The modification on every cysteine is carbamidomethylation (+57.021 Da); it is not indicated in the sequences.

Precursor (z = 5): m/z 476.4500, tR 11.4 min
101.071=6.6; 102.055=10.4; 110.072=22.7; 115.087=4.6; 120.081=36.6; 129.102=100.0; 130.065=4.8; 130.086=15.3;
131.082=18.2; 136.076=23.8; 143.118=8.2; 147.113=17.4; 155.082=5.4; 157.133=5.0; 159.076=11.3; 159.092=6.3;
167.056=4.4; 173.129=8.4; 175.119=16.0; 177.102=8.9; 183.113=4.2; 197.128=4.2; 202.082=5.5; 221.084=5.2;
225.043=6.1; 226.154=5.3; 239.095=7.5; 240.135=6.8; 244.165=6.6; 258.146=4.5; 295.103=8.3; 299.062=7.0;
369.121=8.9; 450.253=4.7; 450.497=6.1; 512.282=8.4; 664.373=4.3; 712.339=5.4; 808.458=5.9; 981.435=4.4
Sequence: IKKTQDQISNIKYHEEFEK (confidence 0.60)
Neutral mass: 2377.214 Da
Annotated peaks:
101.071=6.6 <Q immonium>; 102.055=10.4 <E immonium>; 110.072=22.7 <H immonium>; 115.087=4.6 <unknown>; 120.081=36.6 <F immonium>; 129.102=100.0 <y1-H2O+>; 130.065=4.8 <unknown>; 130.086=15.3 <y1-NH3+>;
131.082=18.2 <unknown>; 136.076=23.8 <Y immonium>; 143.118=8.2 <unknown>; 147.113=17.4 <y1+>; 155.082=5.4 <unknown>; 157.133=5.0 <unknown>; 159.076=11.3 <unknown>; 159.092=6.3 <unknown>;
167.056=4.4 <unknown>; 173.129=8.4 <unknown>; 175.119=16.0 <unknown>; 177.102=8.9 <unknown>; 183.113=4.2 <unknown>; 197.128=4.2 <unknown>; 202.082=5.5 <unknown>; 221.084=5.2 <unknown>;
225.043=6.1 <unknown>; 226.154=5.3 <unknown>; 239.095=7.5 <unknown>; 240.135=6.8 <unknown>; 244.165=6.6 <unknown>; 258.146=4.5 <y2-H2O+>; 295.103=8.3 <unknown>; 299.062=7.0 <unknown>;
369.121=8.9 <unknown>; 450.253=4.7 <unknown>; 450.497=6.1 <unknown>; 512.282=8.4 <unknown>; 664.373=4.3 <unknown>; 712.339=5.4 <y11++>; 808.458=5.9 <unknown>; 981.435=4.4 <y7+>

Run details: Sample origin: Homo sapiens. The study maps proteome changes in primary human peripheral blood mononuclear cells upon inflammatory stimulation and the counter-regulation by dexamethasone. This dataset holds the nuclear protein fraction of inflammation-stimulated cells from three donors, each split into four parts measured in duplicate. Sample conditions: material: peripheral blood mononuclear cells; treatment: inflammatory stimulation; extract: nuclear proteins; method: Q Exactive LC-MS/MS. Proteolysis was carried out with trypsin. Fragmentation method: HCD.